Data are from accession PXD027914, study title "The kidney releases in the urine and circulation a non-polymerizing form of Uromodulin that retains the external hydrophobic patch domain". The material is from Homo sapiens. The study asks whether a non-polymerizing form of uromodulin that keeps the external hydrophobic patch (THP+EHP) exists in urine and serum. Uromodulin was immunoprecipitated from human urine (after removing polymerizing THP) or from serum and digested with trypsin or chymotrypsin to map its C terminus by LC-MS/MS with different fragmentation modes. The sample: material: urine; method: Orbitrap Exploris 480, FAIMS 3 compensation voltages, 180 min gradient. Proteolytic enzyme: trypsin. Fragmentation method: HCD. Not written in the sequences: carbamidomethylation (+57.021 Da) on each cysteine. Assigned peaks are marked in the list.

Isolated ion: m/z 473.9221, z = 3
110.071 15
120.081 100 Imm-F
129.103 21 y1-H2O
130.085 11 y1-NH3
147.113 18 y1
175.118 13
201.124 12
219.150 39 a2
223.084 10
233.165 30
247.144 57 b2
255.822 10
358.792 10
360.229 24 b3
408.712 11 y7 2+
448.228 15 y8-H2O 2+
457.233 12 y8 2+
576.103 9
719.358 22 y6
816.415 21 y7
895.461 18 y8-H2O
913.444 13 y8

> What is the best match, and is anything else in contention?
VFIFPPSDEQLK
Match probability: 99%
Close rivals: none in contention

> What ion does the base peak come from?
The ion Imm-F accounts for m/z 120.081: the immonium ion of phenylalanine.

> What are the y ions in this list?
y1, y6, y7 and y8.